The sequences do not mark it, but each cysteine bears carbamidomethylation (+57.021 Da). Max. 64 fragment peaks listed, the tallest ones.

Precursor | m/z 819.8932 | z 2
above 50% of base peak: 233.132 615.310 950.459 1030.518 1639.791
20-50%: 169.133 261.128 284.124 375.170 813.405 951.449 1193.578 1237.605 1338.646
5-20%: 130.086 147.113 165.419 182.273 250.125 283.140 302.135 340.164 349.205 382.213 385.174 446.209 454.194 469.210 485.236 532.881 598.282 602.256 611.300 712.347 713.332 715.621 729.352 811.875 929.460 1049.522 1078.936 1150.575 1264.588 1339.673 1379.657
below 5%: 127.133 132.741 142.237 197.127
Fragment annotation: 130.086 y1-NH3; 147.113 y1; 197.127 b2-CH4SO; 233.132 a2; 261.128 b2; 340.164 internal PNQ; 375.170 b3; 446.209 b4; 598.282 y5-NH3; 615.310 y5; 729.352 y6; 929.460 y8; 1030.518 y9; 1193.578 y10
Possible sequences:
#1 M[+15.9949]INAYTSLNPNQEK, 99%
Theoretical neutral mass: 1637.7719 Da | Mass error: -0.0 ppm | Protein match: Tetraspanin (LOC113504478, A0A7E5WP87) | Location: 263-276 | Protein's organism: Trichoplusia ni | Precursor neutral mass: 1637.772 Da | Stretches of unproven order: M1-I2, S7-L8, P10-E13

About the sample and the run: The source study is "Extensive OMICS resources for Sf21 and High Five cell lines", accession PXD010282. Organisms in this study: Spodoptera frugiperda and Trichoplusia ni. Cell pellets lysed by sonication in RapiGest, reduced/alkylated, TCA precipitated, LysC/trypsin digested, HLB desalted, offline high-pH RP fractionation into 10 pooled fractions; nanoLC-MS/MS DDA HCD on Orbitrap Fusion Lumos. Experimental condition: strain: High Five; material: cells; extract: tryptic peptides, high pH reversed-phase prefractionated; method: MaxQuant Andromeda peak list, HCD FTMS. Enzymatic digestion was performed using trypsin. Fragment m/z values are singly charged equivalents where a charge could be assigned, and as recorded otherwise.